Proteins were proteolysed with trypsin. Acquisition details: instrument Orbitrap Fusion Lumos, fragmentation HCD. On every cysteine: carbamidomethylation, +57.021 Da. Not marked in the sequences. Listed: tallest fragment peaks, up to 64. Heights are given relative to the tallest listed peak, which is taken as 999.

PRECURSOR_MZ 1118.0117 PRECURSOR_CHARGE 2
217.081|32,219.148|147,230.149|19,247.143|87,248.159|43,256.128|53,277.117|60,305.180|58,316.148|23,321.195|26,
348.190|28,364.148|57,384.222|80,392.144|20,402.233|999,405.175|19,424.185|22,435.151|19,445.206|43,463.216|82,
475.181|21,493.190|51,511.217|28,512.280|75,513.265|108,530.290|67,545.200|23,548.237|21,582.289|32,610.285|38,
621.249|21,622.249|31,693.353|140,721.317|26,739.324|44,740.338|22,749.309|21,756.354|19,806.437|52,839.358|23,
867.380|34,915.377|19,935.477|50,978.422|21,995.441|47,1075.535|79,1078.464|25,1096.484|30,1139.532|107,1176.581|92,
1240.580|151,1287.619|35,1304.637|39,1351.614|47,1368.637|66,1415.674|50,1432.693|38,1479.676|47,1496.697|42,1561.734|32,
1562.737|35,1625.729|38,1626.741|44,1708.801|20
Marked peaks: 248.159: y2 +TK; 305.180: y3 +G; 402.233: y4 +P; 530.290: y5 +Q; 693.353: y6 +Y; 806.437: y7 +I; 935.477: y8 +E; 1139.532: y10 +GM(ox); 1240.580: y11 +T; 1368.637: y12 +Q; 1496.697: y13 +Q; 1625.729: y14 +E; 247.143: b2 +FV; 348.190: b3 +T; 463.216: b4 +D; 610.285: b5 +F; 739.324: b6 +E; 867.380: b7 +Q; 995.441: b8 +Q; 1096.484: b9 +T; 230.149: y2-H2O; 384.222: y4-H2O; 512.280: y5-H2O; 513.265: y5-NH3; 1075.535: y10-CH4SO; 1176.581: y11-CH4SO; 1304.637: y12-CH4SO; 1351.614: y12-NH3; 1432.693: y13-CH4SO; 1479.676: y13-NH3; 740.338: y13-NH3²⁺; 1561.734: y14-CH4SO; 1708.801: y15-CH4SO; 445.206: b4-H2O; 721.317: b6-H2O; 978.422: b8-NH3; 219.148: a2; 582.289: a5; 217.081: int. TD; 256.128: int. PGT; 277.117: int. FE; 316.148: int. VTD; 364.148: int. TDF; 392.144: int. DFE; 405.175: int. FEQ; 435.151: int. TGM(ox)E; 493.190: int. TDFE; 1562.737: y14-CH4SO 13C; 1626.741: y14 13C
Top candidate: FVTDFEQQTGM(ox)EIYQPGTK (0.99)
Formula: C99H147N23O34S; Calculated mass: 2234.0202 Da; Bond coverage: 15 of 18; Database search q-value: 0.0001